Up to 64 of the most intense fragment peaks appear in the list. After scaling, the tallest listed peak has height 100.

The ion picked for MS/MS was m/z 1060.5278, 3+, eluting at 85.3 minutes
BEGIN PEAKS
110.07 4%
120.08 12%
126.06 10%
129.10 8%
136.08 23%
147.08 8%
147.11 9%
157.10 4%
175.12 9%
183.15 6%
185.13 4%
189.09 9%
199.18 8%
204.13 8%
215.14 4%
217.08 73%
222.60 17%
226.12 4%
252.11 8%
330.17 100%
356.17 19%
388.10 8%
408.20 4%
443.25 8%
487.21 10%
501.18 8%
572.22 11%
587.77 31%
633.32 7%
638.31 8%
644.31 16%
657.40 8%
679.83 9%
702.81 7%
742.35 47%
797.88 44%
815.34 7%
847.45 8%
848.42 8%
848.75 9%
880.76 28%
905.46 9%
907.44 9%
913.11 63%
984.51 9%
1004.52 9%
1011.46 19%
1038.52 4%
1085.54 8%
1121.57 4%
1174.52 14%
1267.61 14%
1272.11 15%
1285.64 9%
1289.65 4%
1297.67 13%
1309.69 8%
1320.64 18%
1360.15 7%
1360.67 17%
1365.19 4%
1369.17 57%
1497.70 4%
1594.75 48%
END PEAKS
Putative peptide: SELLPPPQMEESELHEVLHHTLTNVDGK (0.90)
Mods: none
Monoisotopic mass: 3178.5605 Da
Matched intensity: 36%
Bond coverage: 11 of 27
Protein match: eIF-2-alpha kinase GCN2 (EIF2AK4, Q9P2K8)
Precursor neutral mass: 3178.562 Da
Residues whose order the peaks leave open: S1-E2, P7-L18, T21-L22, T23-D26
Peak labels:
- 110.07: imm H
- 129.10: y1-H2O+
- 147.11: y1+
- 189.09: a2+
- 204.13: y2+
- 217.08: b2+
- 330.17: b3+
- 443.25: b4+
- 633.32: y6+
- 847.45: y8+
- 984.51: y9+
- 1121.57: y10+
- 1272.11: y22++
- 1320.64: y23++
- 1360.15: y24-H2O++
- 1360.67: y24-NH3++
- 1369.17: y24++

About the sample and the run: Species: Homo sapiens. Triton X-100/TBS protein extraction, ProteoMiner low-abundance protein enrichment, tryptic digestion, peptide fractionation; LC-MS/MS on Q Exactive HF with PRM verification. Sample conditions: material: kidney tissue; method: LC-MS/MS, Q Exactive HF. Peptides were produced with trypsin as the protease. The spectra were recorded with HCD fragmentation.